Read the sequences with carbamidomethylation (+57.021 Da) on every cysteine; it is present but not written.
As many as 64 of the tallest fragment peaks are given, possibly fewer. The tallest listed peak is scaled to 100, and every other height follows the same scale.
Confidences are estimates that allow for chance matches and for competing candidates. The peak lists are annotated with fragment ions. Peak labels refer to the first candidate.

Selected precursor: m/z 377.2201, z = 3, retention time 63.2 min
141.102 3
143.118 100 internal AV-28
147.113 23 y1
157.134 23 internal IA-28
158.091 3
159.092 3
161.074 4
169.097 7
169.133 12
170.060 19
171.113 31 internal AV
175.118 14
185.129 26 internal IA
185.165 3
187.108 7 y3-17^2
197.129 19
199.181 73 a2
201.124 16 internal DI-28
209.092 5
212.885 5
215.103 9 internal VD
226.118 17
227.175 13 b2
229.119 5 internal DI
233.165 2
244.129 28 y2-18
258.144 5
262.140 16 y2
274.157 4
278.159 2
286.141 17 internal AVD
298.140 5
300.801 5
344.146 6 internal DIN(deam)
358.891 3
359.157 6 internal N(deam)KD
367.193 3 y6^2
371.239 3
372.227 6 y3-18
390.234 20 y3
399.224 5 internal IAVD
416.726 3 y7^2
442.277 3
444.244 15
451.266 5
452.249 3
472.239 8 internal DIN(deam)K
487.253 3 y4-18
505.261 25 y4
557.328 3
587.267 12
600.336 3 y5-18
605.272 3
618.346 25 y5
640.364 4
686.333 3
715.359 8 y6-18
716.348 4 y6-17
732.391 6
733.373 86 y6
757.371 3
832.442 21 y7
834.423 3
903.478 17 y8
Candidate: IIAVDIN(deam)KDK (prob. 99%)
Modified residues: deamidation on N7 | Theoretical neutral mass: 1128.6390 Da | Share of listed intensity explained: 75% | Bond coverage: 8 of 9 | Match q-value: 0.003 | Precursor neutral mass: 1128.638 Da | Residues whose order the peaks leave open: none

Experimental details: The sample under study is from Rattus norvegicus. Sample conditions: strain: Sprague-Dawley; material: liver; treatment: none (standard diet alone); dose: 0 mg/kg body weight; medium: standard diet; time: 12 weeks. Digested with trypsin. The mass spectrometer used was Q Exactive, with HCD as the fragmentation method.